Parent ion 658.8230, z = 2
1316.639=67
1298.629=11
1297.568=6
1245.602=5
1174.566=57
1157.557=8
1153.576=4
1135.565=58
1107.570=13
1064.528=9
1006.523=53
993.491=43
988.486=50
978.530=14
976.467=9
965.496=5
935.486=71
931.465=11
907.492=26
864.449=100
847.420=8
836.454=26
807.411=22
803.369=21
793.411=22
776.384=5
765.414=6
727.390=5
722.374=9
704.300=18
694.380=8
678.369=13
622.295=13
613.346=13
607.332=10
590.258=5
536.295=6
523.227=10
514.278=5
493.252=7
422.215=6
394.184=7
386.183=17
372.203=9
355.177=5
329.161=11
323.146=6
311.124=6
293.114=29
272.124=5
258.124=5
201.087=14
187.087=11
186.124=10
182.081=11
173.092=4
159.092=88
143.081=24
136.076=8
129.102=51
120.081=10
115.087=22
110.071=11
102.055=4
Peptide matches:
1) AAWGKVGGHAAEY [0.99]
Mods: none; Molecular formula: C60H85N17O17; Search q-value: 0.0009; Protein match: Hemoglobin subunit alpha (HBA, P01966); Location: 13-25; Residues whose order the peaks leave open: none
Fragment matches: 102.055 = immonium E, 110.071 = immonium H, 115.087 = a2, 136.076 = immonium Y, 143.081 = b2, 159.092 = immonium W, 173.092 = int(AE-CO), 182.081 = y1, 186.124 = int(GK), 201.087 = int(AE), 258.124 = int(AW), 272.124 = int(AAE), 293.114 = y2-H2O, 311.124 = y2, 323.146 = int(GGHA), 329.161 = b3, 372.203 = int(WGK), 386.183 = b4, 514.278 = b5, 590.258 = y5, 613.346 = b6, 704.300 = y7, 727.390 = b8, 803.369 = y8, 836.454 = a9, 847.420 = b9-NH3, 864.449 = b9, 907.492 = a10, 931.465 = y9, 935.486 = b10, 978.530 = a11, 988.486 = y10, 1006.523 = b11, 1107.570 = a12, 1135.565 = b12, 1174.566 = y11, 1245.602 = y12, 1316.639 = precursor

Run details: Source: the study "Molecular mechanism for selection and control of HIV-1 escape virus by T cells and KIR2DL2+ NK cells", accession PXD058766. The study's record names Homo sapiens and Human immunodeficiency virus 1. The sample: strain: CD4.221-C*12:02; material: B lymphoblastoid cells; treatment: HIV-1 NL4-3 PolV472A infection; genotype: virus Pol V472A mutant; time: 3 days post infection; extract: HLA class I peptides (W6/32 immunoprecipitation); fraction: even fraction pool. The workflow contained no protease digestion step. The instrument used was Q Exactive HF.